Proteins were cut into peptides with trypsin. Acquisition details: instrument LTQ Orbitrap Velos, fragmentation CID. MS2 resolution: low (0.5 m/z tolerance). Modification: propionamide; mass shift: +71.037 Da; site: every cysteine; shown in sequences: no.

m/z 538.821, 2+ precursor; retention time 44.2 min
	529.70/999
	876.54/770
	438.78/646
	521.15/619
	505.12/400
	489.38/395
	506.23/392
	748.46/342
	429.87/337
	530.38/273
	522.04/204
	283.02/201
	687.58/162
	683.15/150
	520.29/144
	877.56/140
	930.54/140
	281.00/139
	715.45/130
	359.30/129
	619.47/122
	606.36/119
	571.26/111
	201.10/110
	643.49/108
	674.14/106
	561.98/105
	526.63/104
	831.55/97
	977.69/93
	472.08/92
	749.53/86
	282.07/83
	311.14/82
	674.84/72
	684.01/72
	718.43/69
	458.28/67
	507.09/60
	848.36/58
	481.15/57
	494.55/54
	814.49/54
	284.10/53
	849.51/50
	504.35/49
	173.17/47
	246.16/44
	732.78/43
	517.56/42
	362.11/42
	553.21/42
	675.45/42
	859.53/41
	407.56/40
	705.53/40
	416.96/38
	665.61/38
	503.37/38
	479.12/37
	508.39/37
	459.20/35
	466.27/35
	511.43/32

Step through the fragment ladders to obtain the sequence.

The precursor ion at m/z 538.821 carries charge 2+, so its neutral mass is 1075.627 Da.

The y series is read from the C-terminus and starts from water plus a proton (19.018):
y2 246.16: +227.14 = tentatively A + R, or K/Q + V, or L/I + N, order unknown
y3 359.30: +113.14 = L/I
y5 619.47: +260.17 = tentatively E + M, or F + L/I, or L/I + M(+15.99), or P + Y, order unknown
y6 748.46: +128.99 = E
y7 876.54: +128.08 = K/Q
y8 977.69: +101.15 = T
From the last y ion to the intact peptide (MH+): 98.94 = V

b ions in order from the N-terminus, measured from a proton (1.007):
b2 201.10: +200.09 = tentatively A + E, or L/I + S, or T + V, order unknown
b4 458.28: +257.18 = tentatively A + W, or E + K/Q, or R + T, order unknown
b5 571.26: +112.98 = L/I
b6 718.43: +147.17 = F
b7 831.55: +113.12 = L/I
b8 930.54: +98.99 = V
The last b ion falls 128.08 short of MH+ minus water, which corresponds to K/Q

The matched peptide reads VTQELFIVK and has a calculated mass of 1075.628 Da. The mass differences alone cannot distinguish L from I or K from Q.

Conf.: confident
Fragment assignments:
246.16,y2 +VK
359.30,y3 +I
619.47,y5 +LF
748.46,y6 +E
876.54,y7 +Q
438.78,y7^2
977.69,y8 +T
489.38,y8^2
201.10,b2 +VT
458.28,b4 +QE
571.26,b5 +L
718.43,b6 +F
831.55,b7 +I
930.54,b8 +V
859.53,y7-NH3
429.87,y7-H2O^2
311.14,b3-H2O
553.21,b5-H2O
814.49,b7-NH3
173.17,a2
529.70,precursor-H2O^2
749.53,y6+i
877.56,y7+i